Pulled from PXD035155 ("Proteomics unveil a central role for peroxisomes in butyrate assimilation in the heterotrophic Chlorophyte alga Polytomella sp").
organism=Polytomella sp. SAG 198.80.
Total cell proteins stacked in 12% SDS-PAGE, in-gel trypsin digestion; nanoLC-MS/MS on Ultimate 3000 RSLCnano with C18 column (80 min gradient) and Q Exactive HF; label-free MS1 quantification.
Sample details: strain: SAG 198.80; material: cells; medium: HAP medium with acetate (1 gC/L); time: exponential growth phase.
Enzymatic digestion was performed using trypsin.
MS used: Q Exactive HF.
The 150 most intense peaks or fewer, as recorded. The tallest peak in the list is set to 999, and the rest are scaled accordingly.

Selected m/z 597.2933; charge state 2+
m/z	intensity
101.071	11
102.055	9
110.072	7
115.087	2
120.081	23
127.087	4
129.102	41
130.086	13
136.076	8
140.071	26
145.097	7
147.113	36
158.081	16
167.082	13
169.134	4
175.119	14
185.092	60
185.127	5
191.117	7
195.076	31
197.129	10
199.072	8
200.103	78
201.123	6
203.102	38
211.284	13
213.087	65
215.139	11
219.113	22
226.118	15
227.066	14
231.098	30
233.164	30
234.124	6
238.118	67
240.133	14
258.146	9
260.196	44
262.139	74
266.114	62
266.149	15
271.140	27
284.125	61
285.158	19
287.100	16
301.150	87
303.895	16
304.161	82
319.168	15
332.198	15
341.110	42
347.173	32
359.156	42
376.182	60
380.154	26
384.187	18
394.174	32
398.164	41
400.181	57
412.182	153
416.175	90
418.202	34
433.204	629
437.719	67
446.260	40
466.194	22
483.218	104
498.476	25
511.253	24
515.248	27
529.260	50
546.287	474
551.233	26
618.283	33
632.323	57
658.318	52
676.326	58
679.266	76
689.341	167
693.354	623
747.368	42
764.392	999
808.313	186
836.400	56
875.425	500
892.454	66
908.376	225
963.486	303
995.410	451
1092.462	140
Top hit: ETAQAFIGNDK 0.99
Theoretical neutral mass: 1192.5724 Da
Observed mass: 1192.572 Da
Residues whose order the peaks leave open: E1-T2
Interpreted peaks:
101.071 immonium Q
102.055 a1
120.081 immonium F
129.102 y1-H2O
130.086 y1-NH3
147.113 y1
191.117 internal AF-CO
200.103 internal AQ
203.102 a2
213.087 b2-H2O
219.113 internal AF
231.098 b2
262.139 y2
271.140 internal AQA
284.125 b3-H2O
285.158 internal IGN
287.100 internal GND
301.150 internal TAQ
332.198 internal AFI
347.173 internal QAF
359.156 y3-NH3
376.182 y3
400.181 internal IGND
412.182 b4-H2O
416.175 y4-NH3
433.204 y4
437.719 y8-H2O++
483.218 b5-H2O
529.260 y5-NH3
546.287 y5
676.326 y6-NH3
693.354 y6
747.368 y7-NH3
764.392 y7
875.425 y8-NH3
892.454 y8
963.486 y9